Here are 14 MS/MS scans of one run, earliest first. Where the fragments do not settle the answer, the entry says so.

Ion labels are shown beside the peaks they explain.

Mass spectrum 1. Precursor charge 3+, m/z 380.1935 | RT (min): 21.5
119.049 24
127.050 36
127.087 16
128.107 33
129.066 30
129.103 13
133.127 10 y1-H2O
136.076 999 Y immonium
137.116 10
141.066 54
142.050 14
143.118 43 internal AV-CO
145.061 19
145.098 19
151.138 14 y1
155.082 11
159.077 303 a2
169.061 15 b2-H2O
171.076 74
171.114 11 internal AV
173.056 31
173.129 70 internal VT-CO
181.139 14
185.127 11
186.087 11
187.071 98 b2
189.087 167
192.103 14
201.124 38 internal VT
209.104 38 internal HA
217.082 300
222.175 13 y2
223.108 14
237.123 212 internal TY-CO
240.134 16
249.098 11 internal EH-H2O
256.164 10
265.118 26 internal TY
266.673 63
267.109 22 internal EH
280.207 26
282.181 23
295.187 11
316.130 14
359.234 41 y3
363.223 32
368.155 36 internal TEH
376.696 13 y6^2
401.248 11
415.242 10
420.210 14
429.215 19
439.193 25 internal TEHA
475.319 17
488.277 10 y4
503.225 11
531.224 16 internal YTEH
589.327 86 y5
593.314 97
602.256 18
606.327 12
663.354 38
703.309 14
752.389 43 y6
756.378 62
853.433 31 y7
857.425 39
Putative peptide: DAVTYTEHAK(+4) (prob. 95%)
Mods: a SILAC label on K10
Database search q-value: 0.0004
Measured neutral mass: 1137.559 Da
Residues whose order the peaks leave open: D1-A2

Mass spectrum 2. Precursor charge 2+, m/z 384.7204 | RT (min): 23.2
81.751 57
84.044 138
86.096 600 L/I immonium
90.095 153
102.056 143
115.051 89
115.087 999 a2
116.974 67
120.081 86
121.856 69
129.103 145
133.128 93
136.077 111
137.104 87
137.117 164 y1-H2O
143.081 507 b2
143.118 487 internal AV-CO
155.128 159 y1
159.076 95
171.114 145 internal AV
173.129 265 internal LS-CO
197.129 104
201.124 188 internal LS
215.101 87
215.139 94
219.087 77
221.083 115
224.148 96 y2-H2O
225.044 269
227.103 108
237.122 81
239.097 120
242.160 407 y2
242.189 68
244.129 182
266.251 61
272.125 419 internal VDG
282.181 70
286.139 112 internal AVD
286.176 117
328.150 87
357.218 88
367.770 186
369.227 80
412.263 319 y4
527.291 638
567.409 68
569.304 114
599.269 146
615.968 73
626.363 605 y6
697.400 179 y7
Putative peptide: AAVDGLSK(+8) (prob. 99%)
Mods: a heavy SILAC label on K8
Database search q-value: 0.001
Measured neutral mass: 767.426 Da
Residues whose order the peaks leave open: V3-D4, G5-L6

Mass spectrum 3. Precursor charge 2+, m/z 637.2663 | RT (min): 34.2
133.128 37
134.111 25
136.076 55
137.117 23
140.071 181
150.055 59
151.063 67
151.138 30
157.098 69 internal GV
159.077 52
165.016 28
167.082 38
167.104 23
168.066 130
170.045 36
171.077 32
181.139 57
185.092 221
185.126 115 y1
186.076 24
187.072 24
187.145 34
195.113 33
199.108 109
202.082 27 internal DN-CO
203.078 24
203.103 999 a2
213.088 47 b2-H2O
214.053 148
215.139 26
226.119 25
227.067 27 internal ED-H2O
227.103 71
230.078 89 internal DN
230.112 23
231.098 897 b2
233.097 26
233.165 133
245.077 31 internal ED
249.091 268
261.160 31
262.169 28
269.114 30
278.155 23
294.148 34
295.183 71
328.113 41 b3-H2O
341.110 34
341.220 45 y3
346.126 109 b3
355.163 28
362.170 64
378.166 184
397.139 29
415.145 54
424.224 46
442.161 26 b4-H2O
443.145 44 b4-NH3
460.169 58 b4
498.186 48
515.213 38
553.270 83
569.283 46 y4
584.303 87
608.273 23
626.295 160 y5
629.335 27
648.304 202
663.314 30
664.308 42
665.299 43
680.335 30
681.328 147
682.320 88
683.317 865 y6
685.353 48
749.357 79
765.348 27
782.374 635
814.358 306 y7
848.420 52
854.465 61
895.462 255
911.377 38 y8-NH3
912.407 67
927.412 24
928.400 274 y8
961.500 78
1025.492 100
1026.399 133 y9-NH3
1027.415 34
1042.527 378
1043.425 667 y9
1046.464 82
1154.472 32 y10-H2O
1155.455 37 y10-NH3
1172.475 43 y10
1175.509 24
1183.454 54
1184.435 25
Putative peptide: TEDNMGGC[+125.0477]GVR[+10.0083] (prob. 90%)
Measured neutral mass: 1272.518 Da

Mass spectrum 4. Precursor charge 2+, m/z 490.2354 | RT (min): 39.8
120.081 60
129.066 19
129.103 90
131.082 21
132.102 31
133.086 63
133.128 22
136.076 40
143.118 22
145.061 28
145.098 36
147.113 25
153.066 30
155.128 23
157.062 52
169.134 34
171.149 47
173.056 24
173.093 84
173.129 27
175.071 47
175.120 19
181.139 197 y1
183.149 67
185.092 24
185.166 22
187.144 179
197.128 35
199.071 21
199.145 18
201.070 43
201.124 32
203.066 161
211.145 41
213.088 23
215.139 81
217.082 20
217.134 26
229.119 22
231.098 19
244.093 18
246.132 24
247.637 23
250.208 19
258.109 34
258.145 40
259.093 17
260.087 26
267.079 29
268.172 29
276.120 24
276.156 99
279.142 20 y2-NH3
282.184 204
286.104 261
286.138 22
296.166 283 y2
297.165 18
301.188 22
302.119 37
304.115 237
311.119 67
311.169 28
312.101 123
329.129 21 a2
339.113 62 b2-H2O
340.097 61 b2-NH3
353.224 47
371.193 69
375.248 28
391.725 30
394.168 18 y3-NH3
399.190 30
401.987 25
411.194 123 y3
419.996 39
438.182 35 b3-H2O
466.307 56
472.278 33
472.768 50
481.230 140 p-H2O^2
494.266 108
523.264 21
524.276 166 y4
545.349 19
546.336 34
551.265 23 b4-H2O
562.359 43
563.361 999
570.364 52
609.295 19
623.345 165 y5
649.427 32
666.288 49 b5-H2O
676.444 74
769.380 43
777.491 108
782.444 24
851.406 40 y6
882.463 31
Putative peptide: QC[+125.0477]VIDDR[+6.0201] (prob. 90%)
Measured neutral mass: 978.456 Da

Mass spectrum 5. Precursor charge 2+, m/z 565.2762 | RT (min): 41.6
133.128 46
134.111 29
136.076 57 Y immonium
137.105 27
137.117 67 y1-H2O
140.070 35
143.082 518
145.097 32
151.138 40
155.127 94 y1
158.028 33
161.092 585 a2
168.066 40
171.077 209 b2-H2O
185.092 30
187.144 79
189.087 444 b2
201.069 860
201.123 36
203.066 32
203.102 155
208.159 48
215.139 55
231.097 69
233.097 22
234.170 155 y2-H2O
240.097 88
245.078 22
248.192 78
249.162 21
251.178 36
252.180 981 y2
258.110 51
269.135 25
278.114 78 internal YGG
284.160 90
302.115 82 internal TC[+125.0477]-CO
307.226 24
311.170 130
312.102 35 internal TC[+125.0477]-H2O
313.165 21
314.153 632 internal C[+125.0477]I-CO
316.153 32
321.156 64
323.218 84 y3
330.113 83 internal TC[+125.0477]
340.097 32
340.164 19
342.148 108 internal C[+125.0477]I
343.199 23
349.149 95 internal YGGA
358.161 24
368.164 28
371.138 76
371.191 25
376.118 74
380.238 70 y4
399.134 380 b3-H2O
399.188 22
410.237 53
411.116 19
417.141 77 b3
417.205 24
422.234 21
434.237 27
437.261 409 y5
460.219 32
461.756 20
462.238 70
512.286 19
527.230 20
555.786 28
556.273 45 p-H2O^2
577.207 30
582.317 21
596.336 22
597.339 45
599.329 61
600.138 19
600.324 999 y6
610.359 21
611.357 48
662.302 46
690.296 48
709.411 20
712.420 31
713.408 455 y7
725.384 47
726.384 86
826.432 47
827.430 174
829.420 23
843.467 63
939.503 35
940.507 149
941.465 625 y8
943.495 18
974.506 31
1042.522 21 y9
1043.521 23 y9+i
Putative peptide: STC[+125.0477]IYGGAPK[+8.0142] (prob. 90%)
Measured neutral mass: 1128.538 Da

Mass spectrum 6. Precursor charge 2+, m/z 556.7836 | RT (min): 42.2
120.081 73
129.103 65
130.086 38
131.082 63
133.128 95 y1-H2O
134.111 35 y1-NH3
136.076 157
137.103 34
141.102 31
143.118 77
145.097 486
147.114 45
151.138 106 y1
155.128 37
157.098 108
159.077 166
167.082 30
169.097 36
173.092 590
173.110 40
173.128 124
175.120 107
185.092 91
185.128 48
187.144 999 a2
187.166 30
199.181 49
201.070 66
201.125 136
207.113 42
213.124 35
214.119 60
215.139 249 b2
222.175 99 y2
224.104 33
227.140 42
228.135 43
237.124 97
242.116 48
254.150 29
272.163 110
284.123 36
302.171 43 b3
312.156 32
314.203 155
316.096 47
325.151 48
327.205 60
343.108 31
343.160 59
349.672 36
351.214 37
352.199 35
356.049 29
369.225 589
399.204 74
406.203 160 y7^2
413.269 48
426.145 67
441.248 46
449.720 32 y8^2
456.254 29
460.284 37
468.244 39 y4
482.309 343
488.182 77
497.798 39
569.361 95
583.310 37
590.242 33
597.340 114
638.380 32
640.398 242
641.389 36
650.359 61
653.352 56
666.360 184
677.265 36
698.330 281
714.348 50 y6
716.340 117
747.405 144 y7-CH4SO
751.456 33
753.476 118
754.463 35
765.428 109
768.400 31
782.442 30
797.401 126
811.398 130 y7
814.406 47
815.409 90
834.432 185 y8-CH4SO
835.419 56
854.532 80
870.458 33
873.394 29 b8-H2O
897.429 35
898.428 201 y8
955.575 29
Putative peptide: TISPM(ox)VMDAK(+4) (prob. 35%); TISPMVM(ox)DAK(+4) (prob. 20%); none of these (prob. 45%)
These differ only in where the modification sits.
Measured neutral mass: 1111.553 Da

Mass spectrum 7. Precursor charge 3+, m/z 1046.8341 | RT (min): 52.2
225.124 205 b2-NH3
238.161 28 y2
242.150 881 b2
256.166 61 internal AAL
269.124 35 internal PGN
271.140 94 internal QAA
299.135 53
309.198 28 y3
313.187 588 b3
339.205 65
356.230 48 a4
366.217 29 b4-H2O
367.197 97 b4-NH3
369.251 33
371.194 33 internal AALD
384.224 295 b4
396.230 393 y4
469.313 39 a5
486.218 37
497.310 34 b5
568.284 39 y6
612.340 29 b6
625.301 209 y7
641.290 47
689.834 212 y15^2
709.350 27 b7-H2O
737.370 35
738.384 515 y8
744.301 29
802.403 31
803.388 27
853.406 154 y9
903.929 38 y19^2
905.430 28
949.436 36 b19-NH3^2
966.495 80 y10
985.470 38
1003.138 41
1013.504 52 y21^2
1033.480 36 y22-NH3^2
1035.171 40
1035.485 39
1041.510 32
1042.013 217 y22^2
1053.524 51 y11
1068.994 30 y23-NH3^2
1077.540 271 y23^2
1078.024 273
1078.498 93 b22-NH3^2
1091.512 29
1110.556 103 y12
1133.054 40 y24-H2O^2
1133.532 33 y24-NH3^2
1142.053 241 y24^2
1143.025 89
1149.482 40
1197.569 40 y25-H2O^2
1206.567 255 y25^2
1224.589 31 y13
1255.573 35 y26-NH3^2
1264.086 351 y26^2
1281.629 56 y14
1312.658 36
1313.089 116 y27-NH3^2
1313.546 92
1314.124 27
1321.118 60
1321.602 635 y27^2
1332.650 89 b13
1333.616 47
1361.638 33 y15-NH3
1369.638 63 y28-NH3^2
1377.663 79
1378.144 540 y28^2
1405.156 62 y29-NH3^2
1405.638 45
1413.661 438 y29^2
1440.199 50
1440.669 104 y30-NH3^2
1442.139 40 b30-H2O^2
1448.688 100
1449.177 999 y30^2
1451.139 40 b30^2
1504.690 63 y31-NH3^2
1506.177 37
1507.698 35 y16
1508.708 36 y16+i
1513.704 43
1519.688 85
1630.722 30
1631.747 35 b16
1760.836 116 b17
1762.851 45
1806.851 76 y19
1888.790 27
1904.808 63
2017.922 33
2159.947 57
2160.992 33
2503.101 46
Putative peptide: LQAALDDEEAGGR(+6)PAMEPGNGSLDLGGDSAGR(+6) (prob. 99%)
Mods: a heavy SILAC label on R13 and a heavy SILAC label on R32
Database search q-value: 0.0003
Measured neutral mass: 3137.480 Da
Residues whose order the peaks leave open: L1-Q2, G12-R13, P14-M16, G27-D28, G31-R32

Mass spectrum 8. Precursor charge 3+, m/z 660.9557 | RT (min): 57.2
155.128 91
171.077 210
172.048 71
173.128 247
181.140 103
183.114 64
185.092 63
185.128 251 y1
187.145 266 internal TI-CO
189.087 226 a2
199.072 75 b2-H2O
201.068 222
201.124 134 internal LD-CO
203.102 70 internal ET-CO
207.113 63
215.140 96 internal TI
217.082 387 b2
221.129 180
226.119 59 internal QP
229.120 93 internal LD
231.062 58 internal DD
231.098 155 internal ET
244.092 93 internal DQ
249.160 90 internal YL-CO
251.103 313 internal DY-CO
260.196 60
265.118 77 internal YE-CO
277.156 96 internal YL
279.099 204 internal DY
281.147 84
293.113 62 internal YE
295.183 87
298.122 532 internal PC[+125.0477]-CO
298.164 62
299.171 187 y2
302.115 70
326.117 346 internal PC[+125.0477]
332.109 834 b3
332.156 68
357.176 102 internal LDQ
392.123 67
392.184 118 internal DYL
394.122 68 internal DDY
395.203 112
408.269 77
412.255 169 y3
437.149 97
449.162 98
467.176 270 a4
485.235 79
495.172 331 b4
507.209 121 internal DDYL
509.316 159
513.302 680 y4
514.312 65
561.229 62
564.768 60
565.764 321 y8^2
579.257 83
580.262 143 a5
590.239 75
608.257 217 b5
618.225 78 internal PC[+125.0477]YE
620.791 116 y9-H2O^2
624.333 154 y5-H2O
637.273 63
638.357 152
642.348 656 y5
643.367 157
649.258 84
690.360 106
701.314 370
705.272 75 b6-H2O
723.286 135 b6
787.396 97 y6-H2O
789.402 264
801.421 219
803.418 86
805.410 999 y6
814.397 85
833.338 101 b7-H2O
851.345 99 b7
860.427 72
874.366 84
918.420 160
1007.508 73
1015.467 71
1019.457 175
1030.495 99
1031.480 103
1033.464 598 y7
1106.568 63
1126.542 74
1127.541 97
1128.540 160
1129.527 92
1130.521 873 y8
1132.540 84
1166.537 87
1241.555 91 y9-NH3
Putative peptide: TDDYLDQPC[+125.0477]YETINR[+10.0083] (prob. 90%)
Measured neutral mass: 1979.845 Da

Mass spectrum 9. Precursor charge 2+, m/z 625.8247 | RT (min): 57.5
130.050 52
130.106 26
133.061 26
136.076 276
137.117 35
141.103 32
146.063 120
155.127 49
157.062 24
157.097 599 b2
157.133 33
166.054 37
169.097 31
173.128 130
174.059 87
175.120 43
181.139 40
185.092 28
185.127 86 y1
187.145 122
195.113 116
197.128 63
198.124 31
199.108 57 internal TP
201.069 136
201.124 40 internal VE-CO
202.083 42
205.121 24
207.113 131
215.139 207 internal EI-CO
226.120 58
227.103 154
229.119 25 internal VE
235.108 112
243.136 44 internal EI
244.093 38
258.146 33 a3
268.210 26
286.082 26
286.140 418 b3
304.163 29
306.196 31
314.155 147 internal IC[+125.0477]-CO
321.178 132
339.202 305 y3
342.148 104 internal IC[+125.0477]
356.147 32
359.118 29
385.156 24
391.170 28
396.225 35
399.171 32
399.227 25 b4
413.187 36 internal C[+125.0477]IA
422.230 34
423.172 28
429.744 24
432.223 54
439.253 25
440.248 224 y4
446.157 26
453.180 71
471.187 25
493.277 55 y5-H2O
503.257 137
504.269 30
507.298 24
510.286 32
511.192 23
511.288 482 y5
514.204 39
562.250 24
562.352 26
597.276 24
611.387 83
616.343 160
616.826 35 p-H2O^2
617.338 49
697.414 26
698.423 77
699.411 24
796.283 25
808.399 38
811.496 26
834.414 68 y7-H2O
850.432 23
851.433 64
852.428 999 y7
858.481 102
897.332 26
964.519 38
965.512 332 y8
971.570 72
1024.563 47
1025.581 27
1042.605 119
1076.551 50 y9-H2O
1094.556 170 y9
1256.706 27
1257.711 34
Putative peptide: GVEIC[+125.0477]IATPGR[+10.0083] (prob. 90%)
Measured neutral mass: 1249.635 Da

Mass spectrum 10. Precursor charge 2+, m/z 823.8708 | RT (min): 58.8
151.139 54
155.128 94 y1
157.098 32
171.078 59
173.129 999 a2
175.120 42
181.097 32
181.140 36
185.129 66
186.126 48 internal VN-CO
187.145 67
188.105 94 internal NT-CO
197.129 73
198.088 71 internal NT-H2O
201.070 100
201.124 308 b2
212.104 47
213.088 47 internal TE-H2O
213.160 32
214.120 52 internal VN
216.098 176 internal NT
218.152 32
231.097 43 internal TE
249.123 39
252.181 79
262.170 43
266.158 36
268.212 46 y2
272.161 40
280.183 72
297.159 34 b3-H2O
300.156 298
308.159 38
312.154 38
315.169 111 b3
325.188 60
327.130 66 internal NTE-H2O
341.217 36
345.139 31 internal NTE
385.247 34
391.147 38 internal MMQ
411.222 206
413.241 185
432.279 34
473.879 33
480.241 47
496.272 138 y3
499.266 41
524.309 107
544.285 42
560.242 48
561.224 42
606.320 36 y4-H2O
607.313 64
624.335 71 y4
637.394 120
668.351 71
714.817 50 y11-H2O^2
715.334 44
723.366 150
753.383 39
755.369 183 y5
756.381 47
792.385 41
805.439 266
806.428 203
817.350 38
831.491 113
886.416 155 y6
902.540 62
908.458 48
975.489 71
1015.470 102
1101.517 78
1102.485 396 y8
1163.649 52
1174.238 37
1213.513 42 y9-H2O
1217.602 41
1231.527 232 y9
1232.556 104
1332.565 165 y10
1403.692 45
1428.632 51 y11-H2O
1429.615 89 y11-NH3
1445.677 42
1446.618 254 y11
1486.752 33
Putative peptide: TVNTESEMMQC[+125.0477]LK[+8.0142] (prob. 90%)
Measured neutral mass: 1645.727 Da

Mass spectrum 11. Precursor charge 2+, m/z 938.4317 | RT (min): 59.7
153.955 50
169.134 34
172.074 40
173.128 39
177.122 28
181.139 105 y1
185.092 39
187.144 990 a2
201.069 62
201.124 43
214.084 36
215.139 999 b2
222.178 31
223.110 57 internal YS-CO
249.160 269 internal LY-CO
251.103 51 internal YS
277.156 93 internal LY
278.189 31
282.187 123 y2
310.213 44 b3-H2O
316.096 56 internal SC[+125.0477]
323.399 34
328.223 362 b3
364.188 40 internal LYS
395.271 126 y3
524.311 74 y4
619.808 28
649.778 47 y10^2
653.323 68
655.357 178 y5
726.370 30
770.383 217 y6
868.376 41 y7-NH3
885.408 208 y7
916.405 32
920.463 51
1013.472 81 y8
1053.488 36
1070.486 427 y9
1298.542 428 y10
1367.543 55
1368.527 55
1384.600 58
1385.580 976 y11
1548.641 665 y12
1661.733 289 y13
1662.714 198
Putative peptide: TILYSC[+125.0477]GQDDMEITR[+6.0201] (prob. 90%)
Measured neutral mass: 1874.849 Da

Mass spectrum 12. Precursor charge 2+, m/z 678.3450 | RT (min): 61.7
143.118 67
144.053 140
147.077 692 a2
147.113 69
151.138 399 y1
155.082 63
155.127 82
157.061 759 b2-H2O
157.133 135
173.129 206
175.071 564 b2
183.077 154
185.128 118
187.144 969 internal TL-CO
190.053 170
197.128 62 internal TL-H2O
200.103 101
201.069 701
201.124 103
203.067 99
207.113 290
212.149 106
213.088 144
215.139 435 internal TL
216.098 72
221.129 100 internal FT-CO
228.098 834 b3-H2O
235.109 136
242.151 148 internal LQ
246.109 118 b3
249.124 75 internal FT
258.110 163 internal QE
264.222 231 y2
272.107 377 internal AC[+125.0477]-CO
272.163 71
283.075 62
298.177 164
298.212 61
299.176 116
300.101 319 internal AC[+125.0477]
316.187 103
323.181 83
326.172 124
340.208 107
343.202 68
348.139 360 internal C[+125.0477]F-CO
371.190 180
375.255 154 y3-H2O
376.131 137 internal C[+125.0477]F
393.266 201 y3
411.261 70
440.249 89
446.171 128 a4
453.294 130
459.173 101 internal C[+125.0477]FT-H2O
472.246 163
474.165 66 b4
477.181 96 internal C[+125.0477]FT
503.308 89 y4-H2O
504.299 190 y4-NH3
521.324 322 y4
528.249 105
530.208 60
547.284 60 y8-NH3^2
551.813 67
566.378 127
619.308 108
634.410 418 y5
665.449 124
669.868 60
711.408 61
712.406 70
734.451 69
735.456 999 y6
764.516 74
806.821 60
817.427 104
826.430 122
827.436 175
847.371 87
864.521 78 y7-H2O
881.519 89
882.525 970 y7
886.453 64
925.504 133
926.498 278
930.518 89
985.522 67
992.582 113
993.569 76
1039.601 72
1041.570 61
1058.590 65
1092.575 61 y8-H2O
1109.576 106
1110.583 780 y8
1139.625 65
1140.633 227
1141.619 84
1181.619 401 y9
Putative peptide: SSAC[+125.0477]FTLQELK[+4.0251] (prob. 90%)
Measured neutral mass: 1354.675 Da

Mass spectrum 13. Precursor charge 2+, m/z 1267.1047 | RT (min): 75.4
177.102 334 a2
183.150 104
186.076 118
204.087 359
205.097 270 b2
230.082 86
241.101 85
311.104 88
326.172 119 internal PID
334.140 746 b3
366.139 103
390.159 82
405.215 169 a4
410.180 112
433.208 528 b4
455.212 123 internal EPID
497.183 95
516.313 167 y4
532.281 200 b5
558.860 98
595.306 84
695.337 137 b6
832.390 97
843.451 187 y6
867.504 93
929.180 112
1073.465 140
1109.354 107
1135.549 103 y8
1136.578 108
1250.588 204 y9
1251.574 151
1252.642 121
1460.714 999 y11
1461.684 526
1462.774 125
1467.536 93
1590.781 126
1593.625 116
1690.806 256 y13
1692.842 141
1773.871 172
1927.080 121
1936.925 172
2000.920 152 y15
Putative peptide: GFEVVYM[+15.9949]TEPIDEYC[+125.0477]VQQLK at M+1 (prob. 90%)
Measured neutral mass: 2532.195 Da (M+1 peak)

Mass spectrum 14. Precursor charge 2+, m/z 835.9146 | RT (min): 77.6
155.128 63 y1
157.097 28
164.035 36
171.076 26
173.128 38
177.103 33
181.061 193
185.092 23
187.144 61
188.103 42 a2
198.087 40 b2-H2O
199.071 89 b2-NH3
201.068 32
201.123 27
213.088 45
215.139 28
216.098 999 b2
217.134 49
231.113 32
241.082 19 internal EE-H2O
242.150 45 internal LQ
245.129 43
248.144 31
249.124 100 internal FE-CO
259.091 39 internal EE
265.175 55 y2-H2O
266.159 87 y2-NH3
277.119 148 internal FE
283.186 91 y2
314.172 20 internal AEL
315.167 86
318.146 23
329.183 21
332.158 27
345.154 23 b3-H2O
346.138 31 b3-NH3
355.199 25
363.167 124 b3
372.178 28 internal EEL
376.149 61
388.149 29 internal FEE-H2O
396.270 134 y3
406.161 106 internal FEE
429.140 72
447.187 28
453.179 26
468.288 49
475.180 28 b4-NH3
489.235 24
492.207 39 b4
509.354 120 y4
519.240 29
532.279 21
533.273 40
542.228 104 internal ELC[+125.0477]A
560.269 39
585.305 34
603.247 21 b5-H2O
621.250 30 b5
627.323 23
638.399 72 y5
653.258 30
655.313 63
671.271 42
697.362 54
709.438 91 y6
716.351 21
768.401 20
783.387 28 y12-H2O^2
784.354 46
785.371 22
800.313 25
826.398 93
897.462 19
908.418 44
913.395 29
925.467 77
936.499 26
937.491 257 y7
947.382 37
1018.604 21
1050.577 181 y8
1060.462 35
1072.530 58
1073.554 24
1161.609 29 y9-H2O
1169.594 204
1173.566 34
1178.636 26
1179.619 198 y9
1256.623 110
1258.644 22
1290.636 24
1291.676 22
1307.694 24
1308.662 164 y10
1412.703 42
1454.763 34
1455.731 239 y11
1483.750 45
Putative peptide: SQFEELC[+125.0477]AELLQK[+8.0142] (prob. 90%)
Measured neutral mass: 1669.815 Da

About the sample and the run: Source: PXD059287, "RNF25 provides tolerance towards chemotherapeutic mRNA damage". The sample analysed here came from Homo sapiens. Experimental condition: strain: HAP1; material: cells; dose: 5 µM; time: 4 hours; extract: diGly (ubiquitin remnant) peptide enrichment. The peptides come from proteins digested with trypsin. Mass spectrometer Q Exactive Plus, fragmentation HCD.